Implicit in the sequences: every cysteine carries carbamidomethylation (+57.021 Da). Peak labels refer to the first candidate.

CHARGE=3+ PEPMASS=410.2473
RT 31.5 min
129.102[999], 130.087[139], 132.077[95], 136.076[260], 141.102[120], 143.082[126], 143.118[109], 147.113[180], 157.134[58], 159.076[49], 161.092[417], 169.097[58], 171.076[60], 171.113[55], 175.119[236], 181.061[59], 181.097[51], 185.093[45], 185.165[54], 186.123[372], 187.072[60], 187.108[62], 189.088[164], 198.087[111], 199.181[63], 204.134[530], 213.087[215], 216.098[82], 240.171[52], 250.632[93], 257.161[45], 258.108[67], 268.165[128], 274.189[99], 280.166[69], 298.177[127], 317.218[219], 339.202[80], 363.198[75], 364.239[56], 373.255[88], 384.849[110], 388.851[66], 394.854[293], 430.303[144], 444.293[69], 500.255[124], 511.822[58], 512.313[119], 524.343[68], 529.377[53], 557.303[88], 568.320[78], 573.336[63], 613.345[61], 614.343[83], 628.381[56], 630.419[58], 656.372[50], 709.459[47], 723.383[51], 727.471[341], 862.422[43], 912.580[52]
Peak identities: y1-H2O (129.102) | y1-NH3 (130.087) | y1 (147.113) | a2 (161.092) | b2-H2O (171.076) | y2-H2O (186.123) | y2-NH3 (187.108) | b2 (189.088) | y2 (204.134) | internal PTV-H2O (280.166) | internal PTV (298.177) | y3 (317.218) | y7++ (364.239) | y4 (430.303) | y10-H2O++ (511.822) | y10-NH3++ (512.313) | internal PTVLI (524.343) | y6 (630.419) | y7-H2O (709.459) | y7 (727.471) | y9 (912.580)
What it could be:
1) TSQGKPTVLIGK	0.99
Modified residues: none
Monoisotopic mass: 1227.7187 Da
Precursor error: +1.1 ppm
Explained intensity: 52%
Stretches of unproven order: T1-S2, G4-K5, T7-V8

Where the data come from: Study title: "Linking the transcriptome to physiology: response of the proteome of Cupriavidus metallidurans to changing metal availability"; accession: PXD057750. This one is from Cupriavidus metallidurans CH34. Digestion protease: trypsin. Spectra were acquired by HCD fragmentation; the instrument was Orbitrap Exploris 480.